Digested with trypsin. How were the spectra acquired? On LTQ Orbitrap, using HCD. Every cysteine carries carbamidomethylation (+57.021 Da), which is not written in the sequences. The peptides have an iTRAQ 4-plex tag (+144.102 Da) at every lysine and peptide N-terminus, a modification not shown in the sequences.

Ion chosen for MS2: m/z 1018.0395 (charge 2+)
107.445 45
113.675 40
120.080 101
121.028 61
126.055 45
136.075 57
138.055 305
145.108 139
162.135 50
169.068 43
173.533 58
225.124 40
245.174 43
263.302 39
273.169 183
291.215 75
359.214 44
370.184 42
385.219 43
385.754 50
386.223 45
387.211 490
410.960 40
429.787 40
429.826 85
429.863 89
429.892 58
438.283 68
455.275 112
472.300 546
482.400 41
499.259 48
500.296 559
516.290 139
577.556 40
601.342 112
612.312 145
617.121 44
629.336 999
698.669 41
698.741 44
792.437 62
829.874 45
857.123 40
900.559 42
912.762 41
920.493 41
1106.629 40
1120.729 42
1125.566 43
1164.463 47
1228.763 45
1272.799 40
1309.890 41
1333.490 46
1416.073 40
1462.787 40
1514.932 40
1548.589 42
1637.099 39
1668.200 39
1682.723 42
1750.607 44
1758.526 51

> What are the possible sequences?
QNLEPLFEQYINNLR (prob. 99%)

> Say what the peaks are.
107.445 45 ?
113.675 40 ?
120.080 101 immonium F
121.028 61 ?
126.055 45 ?
136.075 57 immonium Y
138.055 305 ?
145.108 139 whole tag
162.135 50 ?
169.068 43 ?
173.533 58 ?
225.124 40 ?
245.174 43 a(1)
263.302 39 ?
273.169 183 b(1)
291.215 75 ?
359.214 44 a(2)
370.184 42 b(2)-NH3
385.219 43 y(3)-NH3
385.754 50 ?
386.223 45 ?
387.211 490 b(2)
410.960 40 ?
429.787 40 ?
429.826 85 ?
429.863 89 ?
429.892 58 ?
438.283 68 ?
455.275 112 ?
472.300 546 a(3)
482.400 41 ?
499.259 48 y(4)-NH3
500.296 559 b(3)
516.290 139 y(4)
577.556 40 ?
601.342 112 a(4)
612.312 145 b(4)-NH3
617.121 44 ?
629.336 999 b(4)
698.669 41 ?
698.741 44 ?
792.437 62 y(6)
829.874 45 ?
857.123 40 ?
900.559 42 ?
912.762 41 ?
920.493 41 y(7)
1106.629 40 ?
1120.729 42 ?
1125.566 43 ?
1164.463 47 ?
1228.763 45 ?
1272.799 40 ?
1309.890 41 ?
1333.490 46 ?
1416.073 40 ?
1462.787 40 ?
1514.932 40 ?
1548.589 42 ?
1637.099 39 ?
1668.200 39 ?
1682.723 42 ?
1750.607 44 ?
1758.526 51 ?

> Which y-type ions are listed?
y4, y6 and y7.

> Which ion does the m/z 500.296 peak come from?
You are looking at b(3) at m/z 500.296, which corresponds to the first 3 residues (QNL), charge 1+.

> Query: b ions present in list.
b1, b2, b3 and b4.